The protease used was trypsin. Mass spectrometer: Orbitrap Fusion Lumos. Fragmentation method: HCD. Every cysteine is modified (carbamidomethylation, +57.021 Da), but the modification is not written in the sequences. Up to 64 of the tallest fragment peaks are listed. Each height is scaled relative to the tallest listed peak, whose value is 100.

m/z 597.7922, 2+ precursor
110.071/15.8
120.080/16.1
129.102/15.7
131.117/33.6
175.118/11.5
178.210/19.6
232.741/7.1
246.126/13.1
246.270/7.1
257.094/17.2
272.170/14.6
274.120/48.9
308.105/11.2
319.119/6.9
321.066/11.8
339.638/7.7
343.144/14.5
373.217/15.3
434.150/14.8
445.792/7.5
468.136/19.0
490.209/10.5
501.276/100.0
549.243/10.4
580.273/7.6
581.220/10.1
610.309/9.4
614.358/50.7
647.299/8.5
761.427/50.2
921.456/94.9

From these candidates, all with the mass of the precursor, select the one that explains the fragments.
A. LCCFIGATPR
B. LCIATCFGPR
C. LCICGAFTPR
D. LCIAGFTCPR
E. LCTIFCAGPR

Candidate A, LCCFIGATPR. b and y ions with a match: 10 for A, 4 for B, 5 for C, 4 for D and 4 for E.

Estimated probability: 99%
Ions assigned:
y5: 501.276
y8: 921.456
y6: 614.358
y7: 761.427
b2: 274.120
internal CCF: 468.136
imm. F: 120.080
y3: 373.217
b3: 434.150
y2: 272.170
a2: 246.126
internal CC: 321.066
y1: 175.118
internal CF: 308.105
b4: 581.220